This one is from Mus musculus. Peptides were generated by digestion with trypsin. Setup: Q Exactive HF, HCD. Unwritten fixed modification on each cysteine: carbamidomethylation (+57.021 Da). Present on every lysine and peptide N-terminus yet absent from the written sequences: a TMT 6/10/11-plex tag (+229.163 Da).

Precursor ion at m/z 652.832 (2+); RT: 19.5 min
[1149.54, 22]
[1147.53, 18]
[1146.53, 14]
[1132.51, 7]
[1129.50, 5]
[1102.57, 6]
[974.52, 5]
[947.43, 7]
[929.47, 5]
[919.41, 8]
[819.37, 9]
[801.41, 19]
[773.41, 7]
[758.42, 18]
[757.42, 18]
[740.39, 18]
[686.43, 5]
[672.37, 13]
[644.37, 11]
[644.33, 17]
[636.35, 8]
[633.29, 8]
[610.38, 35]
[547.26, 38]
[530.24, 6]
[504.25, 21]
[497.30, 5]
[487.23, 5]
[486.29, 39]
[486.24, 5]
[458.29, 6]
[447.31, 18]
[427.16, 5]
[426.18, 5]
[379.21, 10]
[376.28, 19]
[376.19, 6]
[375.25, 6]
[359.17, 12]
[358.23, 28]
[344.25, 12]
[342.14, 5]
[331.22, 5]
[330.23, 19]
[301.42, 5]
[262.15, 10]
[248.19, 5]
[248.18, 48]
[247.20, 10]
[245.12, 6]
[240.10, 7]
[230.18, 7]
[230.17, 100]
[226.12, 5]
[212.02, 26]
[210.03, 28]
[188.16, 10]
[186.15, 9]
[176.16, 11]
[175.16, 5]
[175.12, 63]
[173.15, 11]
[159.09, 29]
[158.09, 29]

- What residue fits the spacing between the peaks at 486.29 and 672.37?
  Subtraction gives 186.08, which matches the residue mass of tryptophan (W) (186.08).

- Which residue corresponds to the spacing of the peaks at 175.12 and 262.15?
  Taking the difference yields 87.03, in agreement with serine (S), residue mass 87.03.

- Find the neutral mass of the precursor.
  Evaluating 2 × (m/z − 1.00728) gives 1303.649 Da.

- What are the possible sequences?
  - QQWEQNSR (almost certain, 99%)

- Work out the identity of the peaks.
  [(230.17, "whole tag"), (175.12, "y1"), (486.29, "b2"), (159.09, "immonium W"), (158.09, "y1-NH3"), (358.23, "b1"), (504.25, "y4"), (801.41, "b4"), (330.23, "a1"), (672.37, "b3"), (359.17, "y3-NH3"), (644.37, "a3"), (262.15, "y2"), (819.37, "y6"), (633.29, "y5"), (947.43, "y7"), (773.41, "a4"), (245.12, "y2-NH3"), (458.29, "a2"), (376.19, "y3"), (487.23, "y4-NH3"), (486.24, "y4-H2O"), (929.47, "b5")]

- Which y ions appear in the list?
  y1, y2, y3, y4, y5, y6 and y7.

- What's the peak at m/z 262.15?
  Identity of m/z 262.15: y2 - the last 2 residues (SR), charge 1+.

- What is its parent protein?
  Trichoplein keratin filament-binding protein (Tchp, Q3TVW5), residues 31 to 38.

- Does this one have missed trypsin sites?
  No missed cleavages.